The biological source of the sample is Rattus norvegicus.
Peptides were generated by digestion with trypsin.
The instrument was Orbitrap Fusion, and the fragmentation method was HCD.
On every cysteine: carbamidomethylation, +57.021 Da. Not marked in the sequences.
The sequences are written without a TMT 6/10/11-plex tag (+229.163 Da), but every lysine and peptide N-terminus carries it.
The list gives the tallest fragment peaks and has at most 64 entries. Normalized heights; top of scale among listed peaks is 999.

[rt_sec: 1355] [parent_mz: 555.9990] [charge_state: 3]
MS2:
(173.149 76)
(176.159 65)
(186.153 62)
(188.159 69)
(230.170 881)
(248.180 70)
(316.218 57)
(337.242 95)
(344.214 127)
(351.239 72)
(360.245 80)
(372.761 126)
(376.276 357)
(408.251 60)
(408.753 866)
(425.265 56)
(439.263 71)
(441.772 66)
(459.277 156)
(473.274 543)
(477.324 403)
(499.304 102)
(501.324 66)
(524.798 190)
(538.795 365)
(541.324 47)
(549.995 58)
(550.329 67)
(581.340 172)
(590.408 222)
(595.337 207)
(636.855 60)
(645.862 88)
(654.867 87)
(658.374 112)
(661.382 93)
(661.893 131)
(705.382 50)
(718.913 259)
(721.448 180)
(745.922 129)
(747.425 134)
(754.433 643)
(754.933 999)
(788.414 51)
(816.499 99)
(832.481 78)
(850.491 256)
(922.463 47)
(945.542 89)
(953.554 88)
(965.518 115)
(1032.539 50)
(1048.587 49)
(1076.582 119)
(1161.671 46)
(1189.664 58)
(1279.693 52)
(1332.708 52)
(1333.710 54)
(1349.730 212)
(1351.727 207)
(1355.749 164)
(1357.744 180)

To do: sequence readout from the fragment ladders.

Converting the precursor at m/z 555.9990 (3+) to neutral mass gives 1664.975 Da.

The y series goes from the C-terminus, and its starting value is water plus a proton (19.018):
y1 376.276: +357.258 = K(+229.16)
y2 477.324: +101.048 = T
y3 590.408: +113.084 = L/I
y4 721.448: +131.040 = M
y5 850.491: +129.043 = E
y6 965.518: +115.027 = D
MH+ - last y ion: 700.46 = perhaps K(+229.16) + N, after taking off the terminal +229.16 (order unknown)

The b series is read from the N-terminus and starts from a proton (1.007):
b1 344.214: +343.207 = N with the terminal +229.16
b3 816.499: +472.285 = perhaps D + K(+229.16) (order unknown)
b4 945.542: +129.043 = E
b5 1076.582: +131.040 = M
b6 1189.664: +113.082 = L/I
The last b ion falls 458.31 short of MH+ minus water, which corresponds to perhaps K(+229.16) + T (order unknown)

From b 344.214, y 965.518 and the neutral mass: 357.26 = K(+229.16)

We match the spectrum to NKDEMLTK, calculated mass 1664.974 Da. The masses do not tell L from I, so that choice is not read from the ladders.

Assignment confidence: 0.99
Fragment annotation:
376.28,y1
477.32,y2
590.41,y3
721.45,y4
850.49,y5
965.52,y6
661.89,y7 2+
344.21,b1
351.24,b2 2+
816.50,b3
408.75,b3 2+
945.54,b4
473.27,b4 2+
1076.58,b5
538.80,b5 2+
1189.66,b6
595.34,b6 2+
645.86,b7 2+
832.48,y5-H2O
636.86,b7-H2O 2+
316.22,a1
1048.59,a5
1161.67,a6
550.00,parent-H2O 3+
550.33,parent-NH3 3+
230.17,cleaved tag